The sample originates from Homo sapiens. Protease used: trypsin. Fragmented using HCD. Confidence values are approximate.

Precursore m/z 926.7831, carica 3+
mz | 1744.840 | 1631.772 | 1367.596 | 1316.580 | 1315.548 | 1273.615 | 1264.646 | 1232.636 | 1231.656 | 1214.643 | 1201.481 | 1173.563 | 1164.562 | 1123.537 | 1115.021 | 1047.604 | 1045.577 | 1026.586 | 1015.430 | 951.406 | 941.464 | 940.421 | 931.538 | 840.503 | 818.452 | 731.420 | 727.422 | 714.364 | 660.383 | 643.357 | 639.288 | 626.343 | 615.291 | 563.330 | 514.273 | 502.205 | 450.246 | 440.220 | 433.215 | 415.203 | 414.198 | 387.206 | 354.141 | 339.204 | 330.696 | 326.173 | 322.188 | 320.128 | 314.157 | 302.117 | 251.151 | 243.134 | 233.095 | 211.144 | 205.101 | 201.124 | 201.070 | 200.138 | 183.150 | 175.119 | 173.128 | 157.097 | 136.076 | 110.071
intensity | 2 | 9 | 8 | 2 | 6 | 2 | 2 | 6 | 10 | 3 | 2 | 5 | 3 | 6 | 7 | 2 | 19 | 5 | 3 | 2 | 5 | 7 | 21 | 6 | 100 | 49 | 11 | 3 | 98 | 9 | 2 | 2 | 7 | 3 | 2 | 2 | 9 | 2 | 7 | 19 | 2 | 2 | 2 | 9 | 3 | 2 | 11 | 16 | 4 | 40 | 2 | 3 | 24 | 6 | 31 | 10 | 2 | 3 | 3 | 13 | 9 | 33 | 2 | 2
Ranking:
#1 TMSIVSYNHLGNNDGENLSAPLQFR with an M+1 precursor (probable)
PTMs: none | Molecular formula: C119H185N35O40S | Intensity explained: 80% | Bond coverage: 16 of 24 | Residues whose order the peaks leave open: T1-M2, S6-N8, H9-L10, G11-D14, G15-E16
Peak identities: 818.452 -> y7 | 660.383 -> y5 | 731.420 -> y6 | 302.117 -> b3-H2O | 205.101 -> a2 | 233.095 -> b2 | 931.538 -> y8 | 1045.577 -> y9 | 415.203 -> b4-H2O | 320.128 -> b3 | 175.119 -> y1 | 322.188 -> y2 | 201.124 -> internal SI | 1231.656 -> y11 | 643.357 -> y5-NH3 | 339.204 -> internal PLQ | 450.246 -> y3 | 173.128 -> internal SI-CO | 1631.772 -> y15 | 433.215 -> b4 | 1115.021 -> y20-NH3²⁺ | 1123.537 -> y20²⁺ | 211.144 -> internal PL | 941.464 -> y17²⁺ | 330.696 -> y5²⁺ | 563.330 -> y4 | 183.150 -> internal PL-CO | 1164.562 -> b22²⁺ | 502.205 -> internal SYNH | 136.076 -> immonium Y | 514.273 -> b5-H2O | 110.071 -> immonium H | 251.151 -> internal HL | 414.198 -> internal GENL